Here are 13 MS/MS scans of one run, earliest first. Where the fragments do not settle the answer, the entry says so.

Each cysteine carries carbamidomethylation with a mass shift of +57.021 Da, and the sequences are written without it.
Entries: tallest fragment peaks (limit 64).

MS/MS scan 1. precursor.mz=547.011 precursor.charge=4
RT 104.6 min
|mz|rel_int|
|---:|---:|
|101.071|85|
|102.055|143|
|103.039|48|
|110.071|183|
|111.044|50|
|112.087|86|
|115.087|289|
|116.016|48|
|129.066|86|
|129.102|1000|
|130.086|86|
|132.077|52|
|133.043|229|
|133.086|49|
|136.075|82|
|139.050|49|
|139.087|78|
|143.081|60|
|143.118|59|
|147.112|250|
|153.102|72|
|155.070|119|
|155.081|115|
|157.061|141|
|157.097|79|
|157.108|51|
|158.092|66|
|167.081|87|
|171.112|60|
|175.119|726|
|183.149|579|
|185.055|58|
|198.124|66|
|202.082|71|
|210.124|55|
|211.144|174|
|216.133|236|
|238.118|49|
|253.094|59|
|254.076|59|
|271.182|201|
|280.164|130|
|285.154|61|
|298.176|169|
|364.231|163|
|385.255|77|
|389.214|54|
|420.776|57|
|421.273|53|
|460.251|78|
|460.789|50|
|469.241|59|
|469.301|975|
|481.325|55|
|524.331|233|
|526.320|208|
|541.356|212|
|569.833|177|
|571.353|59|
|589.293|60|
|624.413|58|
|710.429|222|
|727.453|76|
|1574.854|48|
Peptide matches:
1. SKS[Phospho]QSSSNCSNPISVPLRR isolated at M+1	tentative, 45%
2. SKSQS[Phospho]SSNCSNPISVPLRR isolated at M+1	speculative, 15%
3. SKSQSS[Phospho]SNCSNPISVPLRR isolated at M+1	speculative, 15%
4. SKSQSSS[Phospho]NCSNPISVPLRR isolated at M+1	speculative, 15%
The doubt is over which residue is modified.
Matched peaks, assuming the first: 175.12 y1 | 541.36 y4 | 271.18 y4++ | 727.45 y6 | 364.23 y6++ | 420.78 y7++ | 469.30 y8++ | 526.32 y9++ | 569.83 y10++ | 216.13 b2 | 157.11 y1-H2O | 158.09 y1-NH3 | 524.33 y4-NH3 | 710.43 y6-NH3 | 460.79 y8-NH3++ | 198.12 b2-H2O | 285.15 b3-H3PO4 | 143.08 b3-H3PO4++ | 280.16 internal PIS-H2O | 298.18 internal PIS | 101.07 Q immonium | 112.09 R-NH3 immonium | 133.04 C(cam) immonium

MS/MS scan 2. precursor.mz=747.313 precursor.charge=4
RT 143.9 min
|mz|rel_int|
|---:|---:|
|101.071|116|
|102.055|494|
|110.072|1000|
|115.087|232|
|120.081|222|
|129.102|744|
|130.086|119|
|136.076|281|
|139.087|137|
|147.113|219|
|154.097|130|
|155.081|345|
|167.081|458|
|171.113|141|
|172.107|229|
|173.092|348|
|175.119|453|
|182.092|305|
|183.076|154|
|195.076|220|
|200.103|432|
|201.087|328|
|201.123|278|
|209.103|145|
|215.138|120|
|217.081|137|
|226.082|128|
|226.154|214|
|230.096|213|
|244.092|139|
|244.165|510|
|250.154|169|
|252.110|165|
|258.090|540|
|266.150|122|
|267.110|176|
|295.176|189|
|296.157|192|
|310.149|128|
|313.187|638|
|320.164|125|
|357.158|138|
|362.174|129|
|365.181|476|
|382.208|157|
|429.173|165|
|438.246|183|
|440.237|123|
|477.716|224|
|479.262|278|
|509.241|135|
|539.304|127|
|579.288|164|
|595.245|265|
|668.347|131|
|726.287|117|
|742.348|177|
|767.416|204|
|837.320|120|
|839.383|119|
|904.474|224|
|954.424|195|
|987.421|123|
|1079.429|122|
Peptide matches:
1. KTAHNSEADLEES[Phospho]FNEHELEPSS[Phospho]PK isolated at M+1	fair, 65%
2. KTAHNSEADLEESFNEHELEPS[Phospho]S[Phospho]PK isolated at M+1	speculative, 15%
3. other	speculative, 20%
The doubt is over which residue is modified.
Matched peaks, assuming the first: 147.11 y1 | 244.17 y2 | 595.25 y5 | 438.25 b4 | 320.16 b6++ | 954.42 b9 | 477.72 b9++ | 129.10 y1-H2O | 130.09 y1-NH3 | 226.15 y2-H2O | 313.19 y3-H3PO4 | 310.15 internal TAH | 102.06 E immonium | 110.07 H immonium | 120.08 F immonium

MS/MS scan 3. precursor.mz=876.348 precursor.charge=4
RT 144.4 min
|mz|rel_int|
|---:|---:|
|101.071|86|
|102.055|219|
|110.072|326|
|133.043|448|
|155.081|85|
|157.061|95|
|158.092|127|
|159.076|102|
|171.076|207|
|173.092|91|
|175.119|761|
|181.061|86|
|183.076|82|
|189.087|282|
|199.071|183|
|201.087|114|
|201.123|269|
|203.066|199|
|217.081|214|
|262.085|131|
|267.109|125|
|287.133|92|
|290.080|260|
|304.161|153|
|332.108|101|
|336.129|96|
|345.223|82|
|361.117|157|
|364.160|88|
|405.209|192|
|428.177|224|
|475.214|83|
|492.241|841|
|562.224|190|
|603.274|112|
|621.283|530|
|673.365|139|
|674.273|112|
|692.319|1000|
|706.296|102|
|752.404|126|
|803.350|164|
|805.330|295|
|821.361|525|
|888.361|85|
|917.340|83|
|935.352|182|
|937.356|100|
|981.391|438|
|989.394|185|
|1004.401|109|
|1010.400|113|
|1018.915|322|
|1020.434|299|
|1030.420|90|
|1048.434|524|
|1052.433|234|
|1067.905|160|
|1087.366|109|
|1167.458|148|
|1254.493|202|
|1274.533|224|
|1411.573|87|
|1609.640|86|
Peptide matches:
1. SEDADRCTLPEHES[Phospho]PSQDISDACEAESTER isolated at M+1	firm, 98%
Bond coverage: 19 of 29
Matched peaks: 175.12 y1 | 304.16 y2 | 405.21 y3 | 492.24 y4 | 621.28 y5 | 692.32 y6 | 821.36 y7 | 981.39 y8 | 1052.43 y9 | 1167.46 y10 | 1254.49 y11 | 217.08 b2 | 332.11 b3 | 674.27 b6 | 935.35 b8 | 1048.43 b9 | 1274.53 b11 | 706.30 b12++ | 1067.91 b18++ | 937.36 b24+++ | 158.09 y1-NH3 | 287.13 y2-NH3 | 475.21 y4-NH3 | 603.27 y5-H2O | 803.35 y7-H2O | 199.07 b2-H2O | 917.34 b8-H2O | 1030.42 b9-H2O | 1609.64 b14-H3PO4 | 805.33 b14-H3PO4++ | 1018.92 b18-H3PO4++ | 189.09 a2 | 1020.43 a9 | 173.09 internal EA-CO | 183.08 internal EA-H2O | 201.09 internal EA | 201.12 internal IS | 203.07 internal SD | 262.09 internal CT | 267.11 internal EH | 290.08 internal CE | 361.12 internal ACE | 364.16 internal PEH | 428.18 internal PSQD | 101.07 Q immonium | 102.06 E immonium | 110.07 H immonium | 133.04 C(cam) immonium

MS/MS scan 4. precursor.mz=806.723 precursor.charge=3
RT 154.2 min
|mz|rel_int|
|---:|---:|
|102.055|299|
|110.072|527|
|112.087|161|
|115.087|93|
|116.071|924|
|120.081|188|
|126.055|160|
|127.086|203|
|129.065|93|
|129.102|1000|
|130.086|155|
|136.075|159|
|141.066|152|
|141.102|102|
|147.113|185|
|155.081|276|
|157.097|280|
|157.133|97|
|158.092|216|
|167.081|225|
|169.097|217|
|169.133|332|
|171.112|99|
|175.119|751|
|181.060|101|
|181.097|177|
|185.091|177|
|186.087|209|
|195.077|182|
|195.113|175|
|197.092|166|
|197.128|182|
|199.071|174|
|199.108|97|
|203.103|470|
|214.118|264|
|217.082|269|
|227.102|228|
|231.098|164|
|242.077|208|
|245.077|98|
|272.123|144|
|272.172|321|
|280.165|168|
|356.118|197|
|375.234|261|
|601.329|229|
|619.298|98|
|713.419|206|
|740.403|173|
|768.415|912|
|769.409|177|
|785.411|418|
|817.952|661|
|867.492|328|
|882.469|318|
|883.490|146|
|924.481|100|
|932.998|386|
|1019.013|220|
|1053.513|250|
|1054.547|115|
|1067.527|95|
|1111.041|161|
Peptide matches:
1. VNS[Phospho]GDTEVGSSLLRHPSPELSR isolated at M+1	good, 90%
Bond coverage: 10 of 21
Matched peaks: 175.12 y1 | 375.23 y3 | 601.33 y5 | 785.41 y7 | 768.42 y14++ | 817.95 y15++ | 882.47 y16++ | 933.00 y17++ | 1019.01 y19++ | 214.12 b2 | 158.09 y1-NH3 | 924.48 y17-NH3++ | 197.09 b2-NH3 | 102.06 E immonium | 110.07 H immonium | 112.09 R-NH3 immonium

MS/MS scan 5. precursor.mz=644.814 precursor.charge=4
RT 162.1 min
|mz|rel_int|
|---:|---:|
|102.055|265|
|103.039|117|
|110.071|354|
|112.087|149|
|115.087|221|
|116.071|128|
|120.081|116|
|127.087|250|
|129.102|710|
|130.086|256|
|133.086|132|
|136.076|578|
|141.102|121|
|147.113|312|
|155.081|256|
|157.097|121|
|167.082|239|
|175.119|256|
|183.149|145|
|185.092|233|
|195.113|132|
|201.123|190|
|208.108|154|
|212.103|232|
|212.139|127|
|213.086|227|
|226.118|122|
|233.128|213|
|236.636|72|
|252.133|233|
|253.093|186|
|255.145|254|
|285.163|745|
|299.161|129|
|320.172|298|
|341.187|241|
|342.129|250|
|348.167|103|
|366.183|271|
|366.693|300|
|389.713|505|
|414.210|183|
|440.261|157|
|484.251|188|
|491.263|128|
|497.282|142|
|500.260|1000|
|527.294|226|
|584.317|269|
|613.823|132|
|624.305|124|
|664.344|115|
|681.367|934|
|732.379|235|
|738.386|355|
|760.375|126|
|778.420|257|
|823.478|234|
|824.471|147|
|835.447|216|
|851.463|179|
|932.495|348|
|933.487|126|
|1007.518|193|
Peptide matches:
1. AADRLPNLSS[Phospho]PSAEGPPGPPSGPAPR isolated at M+1	fair, 65%
2. AADRLPNLS[Phospho]SPSAEGPPGPPSGPAPR isolated at M+1	speculative, 25%
3. AADRLPNLSSPS[Phospho]AEGPPGPPSGPAPR isolated at M+1	speculative, 5%
The doubt is over which residue is modified.
Matched peaks, assuming the first: 175.12 y1 | 440.26 y4 | 497.28 y5 | 584.32 y6 | 681.37 y7 | 341.19 y7++ | 778.42 y8 | 389.71 y8++ | 835.45 y9 | 932.50 y10 | 414.21 b4 | 527.29 b5 | 738.39 b7 | 851.46 b8 | 255.15 y2-NH3 | 664.34 y7-NH3 | 1007.52 b10-H3PO4 | 115.09 a2 | 823.48 a8 | 226.12 internal GPA | 252.13 internal GPP | 102.06 E immonium | 112.09 R-NH3 immonium

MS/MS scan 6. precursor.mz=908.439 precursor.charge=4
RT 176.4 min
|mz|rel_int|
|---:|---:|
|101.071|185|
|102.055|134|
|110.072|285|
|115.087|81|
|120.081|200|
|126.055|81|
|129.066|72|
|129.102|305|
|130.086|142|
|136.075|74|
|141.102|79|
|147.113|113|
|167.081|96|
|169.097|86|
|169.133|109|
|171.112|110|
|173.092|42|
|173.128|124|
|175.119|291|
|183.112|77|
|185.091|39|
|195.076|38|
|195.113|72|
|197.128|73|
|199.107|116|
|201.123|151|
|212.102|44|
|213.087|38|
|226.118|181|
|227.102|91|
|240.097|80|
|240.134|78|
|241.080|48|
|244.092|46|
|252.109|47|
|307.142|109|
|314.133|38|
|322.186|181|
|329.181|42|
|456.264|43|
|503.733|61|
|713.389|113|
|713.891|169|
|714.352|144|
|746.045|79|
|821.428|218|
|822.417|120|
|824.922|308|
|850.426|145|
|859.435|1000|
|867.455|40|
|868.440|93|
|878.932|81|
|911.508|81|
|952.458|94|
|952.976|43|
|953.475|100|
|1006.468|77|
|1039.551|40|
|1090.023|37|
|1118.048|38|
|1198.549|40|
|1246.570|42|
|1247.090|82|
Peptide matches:
1. TGLS[Phospho]RSLQTLPTDSSTFDTDTFCPPRPKPVAR isolated at M+2	speculative, 25%
2. TGLSRS[Phospho]LQTLPTDSSTFDTDTFCPPRPKPVAR isolated at M+2	speculative, 20%
3. T[Phospho]GLSRSLQTLPTDSSTFDTDTFCPPRPKPVAR isolated at M+2	speculative, 5%
4. other	tentative, 50%
The doubt is over which residue is modified.
Matched peaks, assuming the first: 175.12 y1 | 713.39 y12++ | 821.43 y14++ | 878.93 y15++ | 952.46 y16++ | 1090.02 y19++ | 1246.57 y22++ | 1006.47 b9-H2O | 503.73 b9-H2O++ | 101.07 Q immonium | 120.08 F immonium | 713.89 y12++ isotope

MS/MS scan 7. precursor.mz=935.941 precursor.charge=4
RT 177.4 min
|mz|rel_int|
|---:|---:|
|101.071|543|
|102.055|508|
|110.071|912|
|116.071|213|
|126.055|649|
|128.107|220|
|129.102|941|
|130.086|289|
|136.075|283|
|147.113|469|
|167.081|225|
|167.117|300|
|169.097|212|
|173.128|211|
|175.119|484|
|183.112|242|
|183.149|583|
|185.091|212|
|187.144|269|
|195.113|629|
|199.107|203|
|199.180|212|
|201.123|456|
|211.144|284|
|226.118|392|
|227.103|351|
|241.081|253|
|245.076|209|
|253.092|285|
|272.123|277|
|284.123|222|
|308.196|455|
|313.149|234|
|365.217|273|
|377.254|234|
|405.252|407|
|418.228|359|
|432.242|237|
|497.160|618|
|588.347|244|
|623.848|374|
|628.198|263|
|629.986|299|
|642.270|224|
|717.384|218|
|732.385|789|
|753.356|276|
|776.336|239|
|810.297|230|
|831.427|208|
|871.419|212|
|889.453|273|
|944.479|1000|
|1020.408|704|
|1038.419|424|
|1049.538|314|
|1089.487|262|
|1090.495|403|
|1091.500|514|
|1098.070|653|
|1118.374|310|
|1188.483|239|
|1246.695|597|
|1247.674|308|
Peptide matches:
1. EVS[Phospho]LMHDEDPSQPPPLPEGTQEPHLLRPDAAEK isolated at M+1	good, 85%
2. other	speculative, 15%
Bond coverage: 7 of 32
Matched peaks: 147.11 y1 | 418.23 y4 | 1246.70 y11 | 623.85 y11++ | 831.43 y15++ | 944.48 y17++ | 629.99 y17+++ | 1049.54 y19++ | 1098.07 y20++ | 732.39 y20+++ | 129.10 y1-H2O | 130.09 y1-NH3 | 1038.42 b9-H3PO4 | 1118.37 b9-H2O | 102.06 a1 | 201.12 a2 | 272.12 internal AAE | 284.12 internal PEG | 308.20 internal PPL | 313.15 internal PSQ | 405.25 internal PPPL | 497.16 internal HDED | 642.27 internal PEGTQE | 101.07 Q immonium | 110.07 H immonium

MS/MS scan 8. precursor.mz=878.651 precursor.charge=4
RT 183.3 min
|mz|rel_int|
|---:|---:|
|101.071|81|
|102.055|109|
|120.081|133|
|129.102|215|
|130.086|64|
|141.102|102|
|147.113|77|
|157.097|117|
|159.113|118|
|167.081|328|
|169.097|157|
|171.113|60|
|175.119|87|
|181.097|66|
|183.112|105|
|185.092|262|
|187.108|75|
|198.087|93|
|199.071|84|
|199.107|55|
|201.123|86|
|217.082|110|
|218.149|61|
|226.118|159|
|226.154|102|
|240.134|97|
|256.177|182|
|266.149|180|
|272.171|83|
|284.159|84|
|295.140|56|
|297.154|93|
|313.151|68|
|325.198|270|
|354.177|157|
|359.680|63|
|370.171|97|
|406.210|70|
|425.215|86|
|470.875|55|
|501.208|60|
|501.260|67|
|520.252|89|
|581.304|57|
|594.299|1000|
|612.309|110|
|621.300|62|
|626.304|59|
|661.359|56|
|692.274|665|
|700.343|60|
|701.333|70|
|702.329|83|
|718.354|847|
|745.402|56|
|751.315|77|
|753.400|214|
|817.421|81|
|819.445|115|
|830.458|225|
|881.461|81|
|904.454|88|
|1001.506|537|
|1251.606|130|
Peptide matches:
1. RVS[Phospho]GPDPKPGSNCS[Phospho]PAQSVLSEVPSVPTNGMAK isolated at M+1	fair, 65%
2. RVS[Phospho]GPDPKPGS[Phospho]NCSPAQSVLSEVPSVPTNGMAK isolated at M+1	speculative, 20%
3. other	speculative, 15%
The doubt is over which residue is modified.
Matched peaks, assuming the first: 147.11 y1 | 218.15 y2 | 406.21 y4 | 520.25 y5 | 621.30 y6 | 718.35 y7 | 359.68 y7++ | 817.42 y8 | 904.45 y9 | 1001.51 y10 | 501.26 y10++ | 256.18 b2 | 692.27 b6 | 129.10 y1-H2O | 130.09 y1-NH3 | 201.12 y2-NH3 | 700.34 y7-H2O | 701.33 y7-NH3 | 120.08 b2-NH3++ | 325.20 b3-H3PO4 | 594.30 b6-H3PO4 | 819.45 b8-H3PO4 | 751.32 b14-H3PO4++ | 141.10 internal PA-CO | 157.10 internal PS-CO | 159.11 internal SV-CO | 167.08 internal PS-H2O | 169.10 internal PA | 171.11 internal PT-CO | 181.10 internal PT-H2O | 185.09 internal PS | 187.11 internal SV | 199.07 internal SE-H2O | 199.11 internal PT | 217.08 internal SE | 226.15 internal PK | 266.15 internal VPS-H2O | 284.16 internal VPS | 295.14 internal PTN-H2O | 297.15 internal PAQ | 313.15 internal PTN | 370.17 internal PTNG | 501.21 internal PTNGM | 581.30 internal PKPGSN | 101.07 Q immonium | 102.06 E immonium

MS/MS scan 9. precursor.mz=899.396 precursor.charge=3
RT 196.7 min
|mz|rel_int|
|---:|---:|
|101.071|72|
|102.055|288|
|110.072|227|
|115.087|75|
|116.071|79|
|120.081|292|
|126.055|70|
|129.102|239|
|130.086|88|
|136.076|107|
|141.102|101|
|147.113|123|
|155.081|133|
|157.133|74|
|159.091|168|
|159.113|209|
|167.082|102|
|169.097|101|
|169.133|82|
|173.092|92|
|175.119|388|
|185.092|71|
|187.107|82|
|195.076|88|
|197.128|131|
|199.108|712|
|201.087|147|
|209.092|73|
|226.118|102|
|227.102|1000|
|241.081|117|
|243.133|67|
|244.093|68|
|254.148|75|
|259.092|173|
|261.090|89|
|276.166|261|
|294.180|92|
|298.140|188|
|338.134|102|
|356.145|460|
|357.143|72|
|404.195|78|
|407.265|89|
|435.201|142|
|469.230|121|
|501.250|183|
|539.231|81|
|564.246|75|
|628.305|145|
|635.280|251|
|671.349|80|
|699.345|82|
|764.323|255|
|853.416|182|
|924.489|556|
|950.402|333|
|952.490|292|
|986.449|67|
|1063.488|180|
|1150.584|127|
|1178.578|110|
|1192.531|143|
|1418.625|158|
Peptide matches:
1. SVS[Phospho]SERAPGVPEPEELWEAEMER isolated at M+2	tentative, 45%
2. SVSS[Phospho]ERAPGVPEPEELWEAEMER isolated at M+2	speculative, 25%
3. S[Phospho]VSSERAPGVPEPEELWEAEMER isolated at M+2	speculative, 25%
The doubt is over which residue is modified.
Matched peaks, assuming the first: 175.12 y1 | 435.20 y3 | 564.25 y4 | 635.28 y5 | 764.32 y6 | 950.40 y7 | 1063.49 y8 | 1192.53 y9 | 1418.63 y11 | 187.11 b2 | 169.10 b2-H2O | 628.31 b6-H3PO4 | 699.35 b7-H3PO4 | 853.42 b9-H3PO4 | 952.49 b10-H3PO4 | 1178.58 b12-H3PO4 | 159.11 a2 | 226.12 internal APG | 254.15 internal PGV | 338.13 internal EPE-H2O | 356.15 internal EPE | 469.23 internal PEEL | 102.06 E immonium | 159.09 W immonium

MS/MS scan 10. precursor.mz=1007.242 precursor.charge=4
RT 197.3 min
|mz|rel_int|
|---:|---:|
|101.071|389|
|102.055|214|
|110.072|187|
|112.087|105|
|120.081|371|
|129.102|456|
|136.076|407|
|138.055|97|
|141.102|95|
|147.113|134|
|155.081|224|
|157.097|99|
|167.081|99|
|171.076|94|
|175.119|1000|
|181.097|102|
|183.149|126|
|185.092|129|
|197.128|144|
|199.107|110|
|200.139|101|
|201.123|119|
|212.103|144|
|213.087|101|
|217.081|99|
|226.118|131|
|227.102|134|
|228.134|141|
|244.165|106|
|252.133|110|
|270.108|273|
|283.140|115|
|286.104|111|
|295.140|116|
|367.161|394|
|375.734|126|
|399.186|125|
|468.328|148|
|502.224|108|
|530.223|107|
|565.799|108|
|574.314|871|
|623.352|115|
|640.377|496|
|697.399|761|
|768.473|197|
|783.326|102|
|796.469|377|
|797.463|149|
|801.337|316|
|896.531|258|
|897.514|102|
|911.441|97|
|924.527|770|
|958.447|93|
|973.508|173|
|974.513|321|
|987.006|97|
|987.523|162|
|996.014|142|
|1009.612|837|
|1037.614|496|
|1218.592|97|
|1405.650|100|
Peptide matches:
1. RVVLGDGVQLPPGDYSTT[Phospho]PGGTLFSTT[Phospho]PGGTRIIYDR isolated at M+2	speculative, 15%
2. RVVLGDGVQLPPGDYSTT[Phospho]PGGTLFS[Phospho]TTPGGTRIIYDR isolated at M+2	speculative, 15%
3. RVVLGDGVQLPPGDYS[Phospho]TTPGGTLFSTT[Phospho]PGGTRIIYDR isolated at M+2	speculative, 10%
4. RVVLGDGVQLPPGDYS[Phospho]TTPGGTLFS[Phospho]TTPGGTRIIYDR isolated at M+2	speculative, 5%
5. other	tentative, 55%
The doubt is over which residue is modified.
Matched peaks, assuming the first: 175.12 y1 | 574.31 y10++ | 468.33 b4 | 640.38 b6 | 697.40 b7 | 796.47 b8 | 924.53 b9 | 1037.61 b10 | 565.80 y10-NH3++ | 996.01 y19-H3PO4++ | 120.08 b2-NH3++ | 623.35 b6-NH3 | 768.47 a8 | 896.53 a9 | 1009.61 a10 | 129.10 internal GV-CO | 155.08 internal PG | 157.10 internal GV | 200.14 internal VQ-CO | 212.10 internal PGG | 228.13 internal VQ | 252.13 internal PPG | 270.11 internal PGD | 367.16 internal PPGD | 530.22 internal PPGDY | 101.07 Q immonium | 112.09 R-NH3 immonium | 136.08 Y immonium

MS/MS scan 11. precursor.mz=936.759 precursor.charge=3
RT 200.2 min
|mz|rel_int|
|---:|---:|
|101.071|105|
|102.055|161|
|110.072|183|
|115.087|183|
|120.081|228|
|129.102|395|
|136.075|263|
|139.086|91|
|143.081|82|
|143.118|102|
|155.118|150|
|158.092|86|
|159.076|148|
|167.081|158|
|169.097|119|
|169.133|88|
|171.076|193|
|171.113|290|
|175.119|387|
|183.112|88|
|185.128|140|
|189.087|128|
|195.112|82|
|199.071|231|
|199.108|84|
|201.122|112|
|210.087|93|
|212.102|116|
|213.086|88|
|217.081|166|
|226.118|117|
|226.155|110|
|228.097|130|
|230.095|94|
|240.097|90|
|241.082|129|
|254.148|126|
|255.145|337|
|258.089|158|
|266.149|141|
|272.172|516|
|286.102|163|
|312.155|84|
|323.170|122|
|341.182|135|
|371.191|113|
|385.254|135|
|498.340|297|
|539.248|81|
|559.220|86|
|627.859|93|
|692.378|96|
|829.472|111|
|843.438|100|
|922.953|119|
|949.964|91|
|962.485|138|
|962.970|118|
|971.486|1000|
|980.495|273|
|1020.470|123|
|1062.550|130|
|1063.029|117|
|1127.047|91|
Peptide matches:
1. LGTS[Phospho]ESLPCTAEELS[Phospho]RSTTELLPR isolated at M+1	speculative, 15%
2. LGTSES[Phospho]LPCTAEELS[Phospho]RSTTELLPR isolated at M+1	speculative, 15%
3. LGTS[Phospho]ESLPCTAEELSRS[Phospho]TTELLPR isolated at M+1	speculative, 15%
4. LGTSES[Phospho]LPCTAEELSRS[Phospho]TTELLPR isolated at M+1	speculative, 15%
5. other	tentative, 40%
The doubt is over which residue is modified.
Matched peaks, assuming the first: 175.12 y1 | 272.17 y2 | 385.25 y3 | 498.34 y4 | 829.47 y7 | 1020.47 y17++ | 171.11 b2 | 158.09 y1-NH3 | 255.15 y2-NH3 | 627.86 y11-H3PO4++ | 692.38 y12-H3PO4++ | 922.95 y16-H3PO4++ | 971.49 y17-H3PO4++ | 254.15 b3-H2O | 341.18 b4-H3PO4 | 143.12 a2 | 559.22 internal PCTAE | 102.06 E immonium

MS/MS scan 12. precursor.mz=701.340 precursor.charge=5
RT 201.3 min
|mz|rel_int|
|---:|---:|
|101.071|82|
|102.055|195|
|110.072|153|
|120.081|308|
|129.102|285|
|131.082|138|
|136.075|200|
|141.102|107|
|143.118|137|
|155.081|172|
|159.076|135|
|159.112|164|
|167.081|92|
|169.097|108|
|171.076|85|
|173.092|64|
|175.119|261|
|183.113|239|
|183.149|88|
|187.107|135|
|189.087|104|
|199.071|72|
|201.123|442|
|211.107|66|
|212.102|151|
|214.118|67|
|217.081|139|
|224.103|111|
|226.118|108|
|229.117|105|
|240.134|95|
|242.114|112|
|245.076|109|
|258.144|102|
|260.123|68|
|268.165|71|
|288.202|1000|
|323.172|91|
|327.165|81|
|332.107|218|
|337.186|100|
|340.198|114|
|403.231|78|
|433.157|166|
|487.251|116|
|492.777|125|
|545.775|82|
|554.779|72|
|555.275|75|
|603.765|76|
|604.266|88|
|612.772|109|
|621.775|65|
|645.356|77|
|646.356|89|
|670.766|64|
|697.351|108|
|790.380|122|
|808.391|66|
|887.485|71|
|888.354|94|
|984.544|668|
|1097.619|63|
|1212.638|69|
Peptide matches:
1. EVSSRPST[Phospho]PGLSVVS[Phospho]GISATSEDIPNKIEDLR isolated at M+2	speculative, 5%
2. EVSSRPST[Phospho]PGLS[Phospho]VVSGISATSEDIPNKIEDLR isolated at M+2	speculative, 5%
3. EVSSRPST[Phospho]PGLSVVSGIS[Phospho]ATSEDIPNKIEDLR isolated at M+2	speculative, 5%
4. EVSSRPS[Phospho]T[Phospho]PGLSVVSGISATSEDIPNKIEDLR isolated at M+2	speculative, 5%
5. other	fair, 80%
The doubt is over which residue is modified.
Matched peaks, assuming the first: 175.12 y1 | 288.20 y2 | 403.23 y3 | 645.36 y5 | 887.49 y7 | 984.54 y8 | 492.78 y8++ | 1097.62 y9 | 1212.64 y10 | 808.39 y22+++ | 229.12 b2 | 211.11 b2-H2O | 102.06 a1 | 201.12 a2 | 240.13 internal GLS-H2O | 242.11 internal SAT-H2O | 258.14 internal GLS | 260.12 internal SAT | 268.17 internal PGL | 332.11 internal SED | 340.20 internal PNK | 433.16 internal TSED | 697.35 internal PNKIED | 646.36 y5 isotope

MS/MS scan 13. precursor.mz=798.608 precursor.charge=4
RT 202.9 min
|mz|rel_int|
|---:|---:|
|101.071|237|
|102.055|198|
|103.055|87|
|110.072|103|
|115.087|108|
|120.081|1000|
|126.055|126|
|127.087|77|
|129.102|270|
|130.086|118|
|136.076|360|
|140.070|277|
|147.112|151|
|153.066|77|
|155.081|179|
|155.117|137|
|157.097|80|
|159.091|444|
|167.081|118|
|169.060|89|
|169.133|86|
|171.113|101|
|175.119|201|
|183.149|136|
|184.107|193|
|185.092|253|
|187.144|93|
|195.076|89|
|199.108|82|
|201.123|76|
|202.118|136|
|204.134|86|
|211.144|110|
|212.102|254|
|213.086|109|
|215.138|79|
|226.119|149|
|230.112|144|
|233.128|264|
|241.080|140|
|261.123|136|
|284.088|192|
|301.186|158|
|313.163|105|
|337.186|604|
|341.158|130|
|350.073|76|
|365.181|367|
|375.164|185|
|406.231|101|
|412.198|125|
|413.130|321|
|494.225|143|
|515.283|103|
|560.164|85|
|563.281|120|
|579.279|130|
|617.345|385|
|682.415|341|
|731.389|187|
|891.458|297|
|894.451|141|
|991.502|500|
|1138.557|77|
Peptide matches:
1. QTPGWAWEDRPS[Phospho]STGSTQFPYNPLTMR isolated at M+1	speculative, 25%
2. QTPGWAWEDRPSS[Phospho]TGSTQFPYNPLTMR isolated at M+1	speculative, 20%
3. QTPGWAWEDRPSSTGS[Phospho]TQFPYNPLTMR isolated at M+1	speculative, 15%
4. QTPGWAWEDRPSST[Phospho]GSTQFPYNPLTMR isolated at M+1	speculative, 10%
5. other	speculative, 30%
The doubt is over which residue is modified.
Matched peaks, assuming the first: 175.12 y1 | 617.35 y5 | 731.39 y6 | 894.45 y7 | 991.50 y8 | 1138.56 y9 | 230.11 b2 | 212.10 b2-H2O | 213.09 b2-NH3 | 101.07 a1 | 202.12 a2 | 341.16 internal PGW | 375.16 internal PYN | 412.20 internal PGWA | 102.06 E immonium | 120.08 F immonium | 136.08 Y immonium | 159.09 W immonium

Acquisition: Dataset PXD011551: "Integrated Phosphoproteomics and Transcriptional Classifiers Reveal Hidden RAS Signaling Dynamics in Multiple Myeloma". Source organism: Homo sapiens. The sample: health: multiple myeloma; strain: MM.1S; extract: phosphopeptide enrichment (Fe3+-IMAC). Proteolysis was carried out with trypsin. Instrument used: Q Exactive Plus. Fragmentation used: HCD.